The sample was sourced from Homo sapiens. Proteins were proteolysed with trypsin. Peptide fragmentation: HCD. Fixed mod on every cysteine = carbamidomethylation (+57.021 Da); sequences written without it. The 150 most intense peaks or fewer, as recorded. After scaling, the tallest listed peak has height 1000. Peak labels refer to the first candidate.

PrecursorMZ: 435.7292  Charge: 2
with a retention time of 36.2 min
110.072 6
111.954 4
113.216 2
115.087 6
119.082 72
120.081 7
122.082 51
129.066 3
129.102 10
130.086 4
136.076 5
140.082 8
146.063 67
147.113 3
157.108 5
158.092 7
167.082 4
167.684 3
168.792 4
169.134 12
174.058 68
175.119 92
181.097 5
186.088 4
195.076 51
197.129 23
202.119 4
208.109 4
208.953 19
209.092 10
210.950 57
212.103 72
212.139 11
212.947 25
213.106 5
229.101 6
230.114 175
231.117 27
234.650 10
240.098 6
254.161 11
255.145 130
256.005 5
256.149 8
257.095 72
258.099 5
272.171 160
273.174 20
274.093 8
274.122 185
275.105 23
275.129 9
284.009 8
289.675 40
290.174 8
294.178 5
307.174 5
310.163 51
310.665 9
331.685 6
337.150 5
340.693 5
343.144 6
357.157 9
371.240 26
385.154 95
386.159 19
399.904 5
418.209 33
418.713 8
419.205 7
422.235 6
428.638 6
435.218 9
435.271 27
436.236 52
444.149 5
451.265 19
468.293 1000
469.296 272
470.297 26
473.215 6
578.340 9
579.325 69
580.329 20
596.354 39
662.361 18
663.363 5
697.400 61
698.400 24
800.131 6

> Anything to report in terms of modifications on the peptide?
Affirmative: acetylation on the N-terminus.

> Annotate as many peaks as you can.
y4 (468.293), y4 iso1 (469.296), TQ internal (230.114), y2 (272.171), y2-NH3 (255.145), b3-H2O (385.154), y1 (175.119), TQ-H2O internal (212.103), b2-H2O (257.095), y5-NH3 (579.325), b1 (174.058), a1 (146.063), y6 (697.400), y5 (596.354), TQ internal iso1 (231.117), y3 (371.240), y4 iso2 (470.297), y6 iso1 (698.400), b2 (275.105), PV internal (197.129), y2 iso1 (273.174), y5-NH3 iso1 (580.329), y4-NH3 (451.265), b3-H2O iso1 (386.159), PV-CO internal (169.134), y2-H2O (254.161), y4^2+ (234.650), y2-NH3 iso1 (256.149), y1-NH3 (158.092), y6-NH3^2+ (340.693), y1-H2O (157.108), b2-H2O iso1 (258.099), TQ-H2O internal iso1 (213.106), TQ-CO internal (202.119)

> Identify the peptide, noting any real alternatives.
  [Acetyl]-MTQPVPR [99%]

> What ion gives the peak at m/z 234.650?
m/z 234.650 = y4^2+; the last 4 residues (PVPR), charge 2+.

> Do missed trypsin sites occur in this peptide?
Zero.